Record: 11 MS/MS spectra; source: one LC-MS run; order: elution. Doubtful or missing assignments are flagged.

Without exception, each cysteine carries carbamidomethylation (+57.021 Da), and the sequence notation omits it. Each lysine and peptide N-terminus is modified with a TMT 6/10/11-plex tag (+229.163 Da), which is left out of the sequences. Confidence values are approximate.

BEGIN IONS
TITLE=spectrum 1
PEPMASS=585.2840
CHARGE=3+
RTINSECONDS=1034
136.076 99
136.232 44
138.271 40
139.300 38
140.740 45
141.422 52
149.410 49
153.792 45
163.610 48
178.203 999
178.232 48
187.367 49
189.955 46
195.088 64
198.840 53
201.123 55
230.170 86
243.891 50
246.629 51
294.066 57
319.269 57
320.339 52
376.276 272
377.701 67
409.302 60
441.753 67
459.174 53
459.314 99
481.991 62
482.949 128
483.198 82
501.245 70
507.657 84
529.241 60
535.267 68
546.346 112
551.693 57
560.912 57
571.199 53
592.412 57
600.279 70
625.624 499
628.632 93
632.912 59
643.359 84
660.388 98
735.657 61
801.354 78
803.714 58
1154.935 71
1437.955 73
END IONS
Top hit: unknown

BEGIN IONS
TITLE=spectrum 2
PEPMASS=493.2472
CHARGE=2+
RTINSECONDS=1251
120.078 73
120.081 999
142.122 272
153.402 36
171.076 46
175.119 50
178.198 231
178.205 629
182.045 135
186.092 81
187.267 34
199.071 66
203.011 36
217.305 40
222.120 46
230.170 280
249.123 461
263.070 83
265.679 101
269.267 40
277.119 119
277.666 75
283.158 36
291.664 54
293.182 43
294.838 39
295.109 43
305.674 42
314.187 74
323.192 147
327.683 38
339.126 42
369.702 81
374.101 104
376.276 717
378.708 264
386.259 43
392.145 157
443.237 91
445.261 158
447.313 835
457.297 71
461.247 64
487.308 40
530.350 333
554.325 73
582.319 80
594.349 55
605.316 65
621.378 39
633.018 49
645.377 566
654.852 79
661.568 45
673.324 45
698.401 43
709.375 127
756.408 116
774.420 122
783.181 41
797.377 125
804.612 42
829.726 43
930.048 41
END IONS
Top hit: unknown

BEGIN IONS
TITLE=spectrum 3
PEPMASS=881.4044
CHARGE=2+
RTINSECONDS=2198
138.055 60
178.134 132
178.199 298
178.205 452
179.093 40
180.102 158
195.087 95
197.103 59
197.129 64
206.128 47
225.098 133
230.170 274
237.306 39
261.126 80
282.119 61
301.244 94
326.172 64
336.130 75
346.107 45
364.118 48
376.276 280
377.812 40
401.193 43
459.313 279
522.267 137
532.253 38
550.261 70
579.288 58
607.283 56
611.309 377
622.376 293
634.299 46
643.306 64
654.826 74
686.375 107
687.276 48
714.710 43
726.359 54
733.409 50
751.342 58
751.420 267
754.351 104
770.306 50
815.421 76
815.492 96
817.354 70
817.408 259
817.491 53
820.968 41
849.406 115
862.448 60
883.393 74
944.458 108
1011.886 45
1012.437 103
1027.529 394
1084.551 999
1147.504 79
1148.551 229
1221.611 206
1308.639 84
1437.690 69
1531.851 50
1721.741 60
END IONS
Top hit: no reliable match

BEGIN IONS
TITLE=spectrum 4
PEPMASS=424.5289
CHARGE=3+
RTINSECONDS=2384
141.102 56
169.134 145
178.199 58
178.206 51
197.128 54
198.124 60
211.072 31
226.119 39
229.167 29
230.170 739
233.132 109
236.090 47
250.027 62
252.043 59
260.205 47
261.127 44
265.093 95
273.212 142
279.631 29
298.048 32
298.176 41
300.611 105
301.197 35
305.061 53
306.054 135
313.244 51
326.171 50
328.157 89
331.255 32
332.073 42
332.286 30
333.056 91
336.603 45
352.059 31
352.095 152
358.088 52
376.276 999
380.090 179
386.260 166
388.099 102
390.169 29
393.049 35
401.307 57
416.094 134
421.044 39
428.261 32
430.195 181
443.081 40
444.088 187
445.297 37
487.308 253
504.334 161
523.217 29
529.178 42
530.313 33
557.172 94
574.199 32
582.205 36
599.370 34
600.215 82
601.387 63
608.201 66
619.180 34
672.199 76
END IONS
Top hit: unknown

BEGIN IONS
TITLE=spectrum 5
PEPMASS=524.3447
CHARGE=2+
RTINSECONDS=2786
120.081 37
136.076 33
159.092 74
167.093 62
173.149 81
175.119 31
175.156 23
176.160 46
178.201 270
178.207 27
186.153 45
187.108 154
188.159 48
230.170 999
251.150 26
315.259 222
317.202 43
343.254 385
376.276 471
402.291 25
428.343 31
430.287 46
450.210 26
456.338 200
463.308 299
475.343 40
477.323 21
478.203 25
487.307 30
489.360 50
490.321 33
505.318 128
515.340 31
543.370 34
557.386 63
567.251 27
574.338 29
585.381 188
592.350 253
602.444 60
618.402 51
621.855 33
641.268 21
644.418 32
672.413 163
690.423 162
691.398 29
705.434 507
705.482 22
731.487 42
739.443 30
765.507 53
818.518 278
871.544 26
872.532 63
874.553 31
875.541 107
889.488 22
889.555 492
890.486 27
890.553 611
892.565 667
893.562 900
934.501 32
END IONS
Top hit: unidentified

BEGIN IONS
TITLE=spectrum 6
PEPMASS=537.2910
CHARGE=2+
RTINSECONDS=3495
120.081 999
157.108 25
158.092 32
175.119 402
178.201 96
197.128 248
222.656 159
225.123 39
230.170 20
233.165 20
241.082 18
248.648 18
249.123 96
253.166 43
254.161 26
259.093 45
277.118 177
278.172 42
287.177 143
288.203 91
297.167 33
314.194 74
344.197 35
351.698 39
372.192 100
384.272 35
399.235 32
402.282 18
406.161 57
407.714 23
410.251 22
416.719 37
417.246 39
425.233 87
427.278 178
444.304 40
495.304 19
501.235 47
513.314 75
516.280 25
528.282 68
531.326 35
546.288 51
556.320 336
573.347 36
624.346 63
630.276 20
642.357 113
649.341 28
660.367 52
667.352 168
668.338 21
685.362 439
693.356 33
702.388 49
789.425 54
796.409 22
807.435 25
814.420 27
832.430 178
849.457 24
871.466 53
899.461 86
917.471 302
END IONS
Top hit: unknown

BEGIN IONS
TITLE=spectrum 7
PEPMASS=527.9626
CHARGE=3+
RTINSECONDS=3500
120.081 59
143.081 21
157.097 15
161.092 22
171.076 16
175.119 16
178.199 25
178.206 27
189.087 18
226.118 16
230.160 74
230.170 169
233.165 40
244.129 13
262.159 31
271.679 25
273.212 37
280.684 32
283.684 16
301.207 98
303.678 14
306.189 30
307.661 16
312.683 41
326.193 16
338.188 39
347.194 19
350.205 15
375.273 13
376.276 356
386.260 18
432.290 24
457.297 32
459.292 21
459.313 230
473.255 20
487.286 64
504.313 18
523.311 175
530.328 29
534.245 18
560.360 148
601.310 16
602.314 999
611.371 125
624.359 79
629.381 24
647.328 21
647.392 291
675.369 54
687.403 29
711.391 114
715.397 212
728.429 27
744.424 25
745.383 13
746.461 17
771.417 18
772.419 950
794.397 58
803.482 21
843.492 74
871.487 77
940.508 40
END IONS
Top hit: AWDIGVSTM(+15.99)K
Probability correct: 99%
Lower-ranked matches: n/a
PTMs: oxidation on M9; Explained intensity: 84%; Bonds covered: 9 of 9
What each peak is: y1 376.276 | y2 523.311 | y2++ 262.159 | y3 624.359 | y3++ 312.683 | y4 711.391 | b1 301.207 | b2 487.286 | b3 602.314 | b4 715.397 | b5 772.419 | b6 871.487 | y2-CH4SO 459.313 | y2-CH4SO++ 230.160 | y3-CH4SO 560.360 | y3-CH4SO++ 280.684 | y3-H2O++ 303.678 | y4-CH4SO 647.392 | y4-H2O++ 347.194 | y5-CH4SO 746.461 | y6-CH4SO 803.482 | b7-H2O 940.508 | a1 273.212 | a2 459.292 | a4 687.403 | a5 744.424 | a6 843.492 | internal GV 157.097 | internal ST-CO 161.092 | internal ST-H2O 171.076 | internal ST 189.087 | internal GVS-H2O 226.118 | internal GVS 244.129 | intact tag 230.170

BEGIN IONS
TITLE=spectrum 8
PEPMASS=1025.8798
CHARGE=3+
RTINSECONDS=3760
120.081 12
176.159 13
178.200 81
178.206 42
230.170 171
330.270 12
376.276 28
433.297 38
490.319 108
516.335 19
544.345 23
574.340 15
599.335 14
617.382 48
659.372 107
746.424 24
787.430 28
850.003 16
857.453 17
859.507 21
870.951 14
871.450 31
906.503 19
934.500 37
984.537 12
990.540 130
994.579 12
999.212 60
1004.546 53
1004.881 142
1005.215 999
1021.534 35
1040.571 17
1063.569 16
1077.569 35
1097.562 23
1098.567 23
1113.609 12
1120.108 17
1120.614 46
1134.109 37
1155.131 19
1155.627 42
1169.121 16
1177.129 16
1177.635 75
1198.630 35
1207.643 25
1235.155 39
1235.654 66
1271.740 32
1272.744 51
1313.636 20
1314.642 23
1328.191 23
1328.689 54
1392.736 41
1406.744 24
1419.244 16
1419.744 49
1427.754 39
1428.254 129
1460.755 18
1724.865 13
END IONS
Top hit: none found

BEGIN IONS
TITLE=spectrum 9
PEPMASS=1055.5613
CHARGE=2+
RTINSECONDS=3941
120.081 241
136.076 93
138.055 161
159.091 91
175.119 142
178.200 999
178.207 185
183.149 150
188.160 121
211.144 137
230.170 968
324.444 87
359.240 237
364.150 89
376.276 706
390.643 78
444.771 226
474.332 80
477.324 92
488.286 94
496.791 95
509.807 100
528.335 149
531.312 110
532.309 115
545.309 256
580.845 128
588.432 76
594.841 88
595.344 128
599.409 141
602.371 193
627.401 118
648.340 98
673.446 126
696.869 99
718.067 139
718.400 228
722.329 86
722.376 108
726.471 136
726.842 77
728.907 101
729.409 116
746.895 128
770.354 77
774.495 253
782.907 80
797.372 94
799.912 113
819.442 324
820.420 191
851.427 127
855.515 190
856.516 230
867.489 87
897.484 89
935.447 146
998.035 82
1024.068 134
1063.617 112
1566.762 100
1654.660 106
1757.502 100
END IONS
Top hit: no reliable match

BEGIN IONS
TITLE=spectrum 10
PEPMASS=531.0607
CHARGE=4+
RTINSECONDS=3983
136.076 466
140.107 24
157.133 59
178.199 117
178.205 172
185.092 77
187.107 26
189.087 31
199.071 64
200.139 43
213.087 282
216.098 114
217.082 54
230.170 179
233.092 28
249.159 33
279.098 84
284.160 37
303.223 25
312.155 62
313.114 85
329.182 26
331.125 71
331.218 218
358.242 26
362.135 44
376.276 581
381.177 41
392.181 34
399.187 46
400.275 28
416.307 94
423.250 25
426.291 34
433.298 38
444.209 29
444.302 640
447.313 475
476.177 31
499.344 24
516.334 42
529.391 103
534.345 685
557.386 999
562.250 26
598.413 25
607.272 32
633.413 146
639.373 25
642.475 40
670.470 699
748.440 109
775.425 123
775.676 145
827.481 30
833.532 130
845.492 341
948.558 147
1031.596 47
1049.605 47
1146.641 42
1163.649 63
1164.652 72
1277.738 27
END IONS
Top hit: TIILYDTNLPDVSAK
Probability correct: 99%
Lower-ranked matches: n/a
PTMs: only the fixed ones; Explained intensity: 86%; Bonds covered: 14 of 14
What each peak is: y1 376.276 | y2 447.313 | y3 534.345 | y4 633.413 | y5 748.440 | y6 845.492 | y6++ 423.250 | b1 331.218 | b2 444.302 | b3 557.386 | b4 670.470 | b5 833.532 | b6 948.558 | b7 1049.605 | b8 1163.649 | y3-H2O 516.334 | y6-H2O 827.481 | b2-H2O 426.291 | b7-H2O 1031.596 | a1 303.223 | a2 416.307 | a3 529.391 | a4 642.475 | internal PD-CO 185.092 | internal VS 187.107 | internal DT-CO 189.087 | internal DT-H2O 199.071 | internal PD 213.087 | internal TN 216.098 | internal DT 217.082 | internal YD 279.098 | internal PDV 312.155 | internal DTN-H2O 313.114 | internal TNL 329.182 | internal DTN 331.125 | internal LYD 392.181 | internal PDVS 399.187 | internal DTNL 444.209 | imm. Y 136.076 | intact tag 230.170 | b8 M+1 1164.652

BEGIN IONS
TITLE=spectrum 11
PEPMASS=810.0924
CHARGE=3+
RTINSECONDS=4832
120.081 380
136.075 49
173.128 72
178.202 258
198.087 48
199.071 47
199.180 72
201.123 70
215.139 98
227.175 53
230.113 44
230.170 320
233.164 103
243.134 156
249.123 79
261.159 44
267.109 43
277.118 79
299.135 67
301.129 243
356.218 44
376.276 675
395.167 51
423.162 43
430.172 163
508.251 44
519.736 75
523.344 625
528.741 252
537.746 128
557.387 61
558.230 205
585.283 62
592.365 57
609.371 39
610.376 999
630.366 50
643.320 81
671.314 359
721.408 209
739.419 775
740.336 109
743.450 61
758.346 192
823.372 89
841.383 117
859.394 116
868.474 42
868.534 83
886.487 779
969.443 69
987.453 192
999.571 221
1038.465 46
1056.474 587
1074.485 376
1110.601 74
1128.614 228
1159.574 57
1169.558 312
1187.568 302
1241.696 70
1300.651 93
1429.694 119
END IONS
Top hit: not identified

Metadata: Organism of origin: Mus musculus. Sample details: run type: fraction series; material: liver; genotype: Hlcs floxed; time: 24 h fasted; tmt mix: eGFP-injected control and iCre-injected Hlcs liver knockout; fraction: 9. Protein digestion was performed with trypsin. The mass spectrometer used was Orbitrap Fusion Lumos, with HCD as the fragmentation method.